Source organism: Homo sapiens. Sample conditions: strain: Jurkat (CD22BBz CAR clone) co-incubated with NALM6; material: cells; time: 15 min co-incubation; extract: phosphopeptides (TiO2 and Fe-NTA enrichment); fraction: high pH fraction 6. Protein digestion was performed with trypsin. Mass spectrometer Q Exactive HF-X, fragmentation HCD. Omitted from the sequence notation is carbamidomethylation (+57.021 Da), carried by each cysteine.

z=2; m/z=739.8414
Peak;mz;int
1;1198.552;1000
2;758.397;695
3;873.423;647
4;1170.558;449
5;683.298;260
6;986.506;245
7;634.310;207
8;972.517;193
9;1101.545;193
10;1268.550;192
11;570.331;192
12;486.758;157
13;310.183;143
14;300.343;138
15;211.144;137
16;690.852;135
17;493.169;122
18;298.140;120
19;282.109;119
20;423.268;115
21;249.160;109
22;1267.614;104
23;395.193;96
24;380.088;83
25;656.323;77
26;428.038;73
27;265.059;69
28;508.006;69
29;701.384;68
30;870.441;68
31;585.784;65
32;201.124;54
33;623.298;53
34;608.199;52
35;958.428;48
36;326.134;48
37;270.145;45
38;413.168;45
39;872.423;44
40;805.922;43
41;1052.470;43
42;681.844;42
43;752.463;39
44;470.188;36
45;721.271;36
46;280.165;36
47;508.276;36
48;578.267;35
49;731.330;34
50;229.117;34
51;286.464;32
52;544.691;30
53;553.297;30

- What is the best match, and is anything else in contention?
  LPS[Phospho]DLDGMFIER[Label:13C(6)]
P(correct): 0.99

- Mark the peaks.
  [(758.397, "y6"), (873.423, "y7"), (1170.558, "y10-98"), (683.298, "y11(2+)"), (986.506, "y8"), (634.310, "y11-98(2+)"), (1101.545, "y9"), (1268.550, "y10"), (570.331, "y4"), (310.183, "y2"), (211.144, "b2"), (690.852, "parent-98(2+)"), (493.169, "b4"), (423.268, "y3"), (1267.614, "y11-98"), (395.193, "b4-98"), (380.088, "int PS[Phospho]D"), (265.059, "int PS[Phospho]"), (701.384, "y5"), (585.784, "y10-98(2+)"), (201.124, "int DL-28"), (623.298, "b6-98"), (608.199, "int PS[Phospho]DLD"), (958.428, "b9-98"), (721.271, "b6"), (280.165, "b3-98"), (508.276, "b5-98"), (731.330, "parent-17(2+)"), (229.117, "int DL")]

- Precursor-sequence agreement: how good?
  The calculated value is m/z 739.8383, and the resulting error is +4.2 ppm.

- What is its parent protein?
  Forkhead box protein O1 (FOXO1, Q12778), residues 598 to 609.